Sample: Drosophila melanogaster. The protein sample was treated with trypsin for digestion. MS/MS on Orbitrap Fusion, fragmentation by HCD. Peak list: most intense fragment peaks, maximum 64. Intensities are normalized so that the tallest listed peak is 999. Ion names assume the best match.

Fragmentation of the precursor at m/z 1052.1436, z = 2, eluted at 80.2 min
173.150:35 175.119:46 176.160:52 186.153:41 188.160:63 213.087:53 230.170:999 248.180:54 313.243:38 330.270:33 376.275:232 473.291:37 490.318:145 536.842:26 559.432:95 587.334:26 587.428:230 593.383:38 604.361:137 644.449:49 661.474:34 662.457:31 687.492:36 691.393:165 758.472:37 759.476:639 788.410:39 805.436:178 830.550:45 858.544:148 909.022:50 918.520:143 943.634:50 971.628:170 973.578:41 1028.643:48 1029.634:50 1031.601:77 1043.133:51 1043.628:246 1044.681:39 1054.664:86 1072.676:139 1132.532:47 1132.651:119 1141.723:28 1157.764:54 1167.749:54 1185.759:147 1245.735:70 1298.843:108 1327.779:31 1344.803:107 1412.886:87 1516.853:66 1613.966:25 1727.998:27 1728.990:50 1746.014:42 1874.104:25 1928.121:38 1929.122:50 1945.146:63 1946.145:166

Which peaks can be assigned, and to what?
  230.170 intact tag
  376.275 y1
  473.291 y2-NH3
  490.318 y2
  536.842 b6++
  559.432 a1
  587.334 y3-NH3
  587.428 b1
  593.383 b7++
  604.361 y3
  644.449 b2
  691.393 y4
  759.476 b3
  788.410 y5-NH3
  805.436 y5
  830.550 a4
  858.544 b4
  918.520 y6
  943.634 a5
  971.628 b5
  1031.601 y7
  1043.133 prec-H2O++
  1043.628 prec-NH3++
  1044.681 a6
  1054.664 b6-H2O
  1072.676 b6
  1132.651 y8
  1157.764 a7
  1167.749 b7-H2O
  1185.759 b7
  1245.735 y9
  1298.843 b8
  1327.779 y10-NH3
  1344.803 y10
  1412.886 b9
  1516.853 y12
  1613.966 b11
  1727.998 b12
  1728.990 b12 M+1

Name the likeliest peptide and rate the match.
[+229.1629]-K[+229.1629]GDVLTLLNSNNK[+229.1629]
Probability: 99%

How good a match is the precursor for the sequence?
The theoretical m/z is 1052.1407, which gives an error of +2.8 ppm.